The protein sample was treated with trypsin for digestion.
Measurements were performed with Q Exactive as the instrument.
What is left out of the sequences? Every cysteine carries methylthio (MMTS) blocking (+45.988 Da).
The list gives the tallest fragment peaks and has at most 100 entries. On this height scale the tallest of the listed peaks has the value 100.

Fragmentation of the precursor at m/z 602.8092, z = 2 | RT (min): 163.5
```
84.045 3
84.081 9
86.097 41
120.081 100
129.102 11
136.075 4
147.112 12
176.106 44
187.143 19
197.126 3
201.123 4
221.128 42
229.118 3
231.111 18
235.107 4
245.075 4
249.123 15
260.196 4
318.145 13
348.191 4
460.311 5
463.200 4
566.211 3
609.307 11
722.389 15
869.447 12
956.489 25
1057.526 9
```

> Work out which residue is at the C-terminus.
Lysine, i.e. K.

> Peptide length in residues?
The peptide has 10 residues.

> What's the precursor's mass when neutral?
That works out to 1203.604 Da: (m/z − 1.00728) × 2.

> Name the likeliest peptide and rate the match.
FTSFLCSILK [0.99]

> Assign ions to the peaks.
84.081 [imm K-NH3] | 86.097 [imm L/I] | 120.081 [imm F] | 129.102 [y1-H2O] | 147.112 [y1] | 201.123 [int. SI] | 221.128 [a2] | 231.111 [b2-H2O] | 235.107 [int. SF] | 249.123 [b2] | 260.196 [y2] | 318.145 [b3-H2O] | 348.191 [int. SFL] | 460.311 [y4] | 463.200 [int. LCSI] | 609.307 [y5] | 722.389 [y6] | 956.489 [y8] | 1057.526 [y9]

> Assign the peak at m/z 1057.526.
m/z 1057.526 is due to y9, that is, the last 9 residues (TSFLCSILK), charge 1+.

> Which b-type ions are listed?
b2.

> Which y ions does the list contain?
y1, y2, y4, y5, y6, y8 and y9.